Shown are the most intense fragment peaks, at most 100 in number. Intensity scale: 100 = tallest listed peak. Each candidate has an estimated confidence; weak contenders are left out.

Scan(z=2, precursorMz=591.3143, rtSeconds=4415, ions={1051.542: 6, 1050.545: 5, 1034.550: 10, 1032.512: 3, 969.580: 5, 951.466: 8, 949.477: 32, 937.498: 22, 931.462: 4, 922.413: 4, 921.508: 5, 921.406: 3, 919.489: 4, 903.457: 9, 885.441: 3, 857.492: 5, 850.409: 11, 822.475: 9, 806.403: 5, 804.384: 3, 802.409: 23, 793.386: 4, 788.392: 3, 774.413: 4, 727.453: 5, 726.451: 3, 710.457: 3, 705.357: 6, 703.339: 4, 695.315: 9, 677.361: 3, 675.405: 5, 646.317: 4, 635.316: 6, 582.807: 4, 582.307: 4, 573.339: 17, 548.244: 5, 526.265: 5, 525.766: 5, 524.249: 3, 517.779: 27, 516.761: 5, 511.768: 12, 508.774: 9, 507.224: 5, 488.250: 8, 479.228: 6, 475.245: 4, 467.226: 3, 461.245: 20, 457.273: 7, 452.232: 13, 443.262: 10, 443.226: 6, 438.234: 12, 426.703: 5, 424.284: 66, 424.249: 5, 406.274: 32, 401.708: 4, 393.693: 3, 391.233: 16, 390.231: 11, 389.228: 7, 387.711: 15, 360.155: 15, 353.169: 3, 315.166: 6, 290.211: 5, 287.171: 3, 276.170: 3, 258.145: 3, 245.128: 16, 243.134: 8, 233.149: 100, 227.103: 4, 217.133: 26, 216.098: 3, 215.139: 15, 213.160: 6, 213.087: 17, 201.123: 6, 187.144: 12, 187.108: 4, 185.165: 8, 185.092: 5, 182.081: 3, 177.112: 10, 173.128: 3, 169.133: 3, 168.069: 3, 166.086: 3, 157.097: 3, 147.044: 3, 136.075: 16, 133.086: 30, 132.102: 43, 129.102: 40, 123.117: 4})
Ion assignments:
132.10 y1
233.15 y2
675.41 y7
822.48 y8
937.50 y9
1034.55 y10
517.78 y10²⁺
245.13 b2
360.16 b3
507.22 b4
635.32 b5
793.39 b7
850.41 b8
949.48 b9
475.25 b9²⁺
525.77 b10²⁺
215.14 y2-H2O
919.49 y9-H2O
508.77 y10-H2O²⁺
353.17 b6-NH3²⁺
931.46 b9-H2O
1032.51 b10-H2O
516.76 b10-H2O²⁺
217.13 a2
479.23 a4
582.31 precursor-H2O²⁺
216.10 SAG internal
258.15 GVT internal
287.17 KSA internal
315.17 SAGV internal
488.25 PDFK internal
646.32 PDFKSA internal
526.27 b10²⁺ M+1
582.81 precursor-H2O²⁺ M+1
Call: FPDFKSAGVTL [99%]
Molecular formula: C56H84N12O16
Calculated mass: 1180.6128 Da
Mass error: +1.0 ppm
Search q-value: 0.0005
Protein match: DNA methyltransferase 1-associated protein 1 (DMAP1, Q9NPF5)
Residues: 312-322
Protein's organism: Homo sapiens
Observed mass: 1180.614 Da
Residues whose order the peaks leave open: S6-A7

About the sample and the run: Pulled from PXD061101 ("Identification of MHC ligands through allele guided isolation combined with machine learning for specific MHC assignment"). Taxonomy: Homo sapiens. The study tests how the acetonitrile concentration used to elute MHC class I ligands from C18 cartridges changes which ligands are recovered, including modified peptides and allele-specific ligands. Immunoprecipitated MHC eluates from one cell line lysate were split and eluted with 5%, 20%, 35%, 50% acetonitrile or a sequential mix. The data also support a new MHC class I ligand prediction algorithm. Experimental condition: strain: LP-1; material: cell line MHC class I immunopeptides; extract: 35% acetonitrile C18 elution. No protease digestion was performed before the peptides were measured. Setup: Q Exactive, HCD.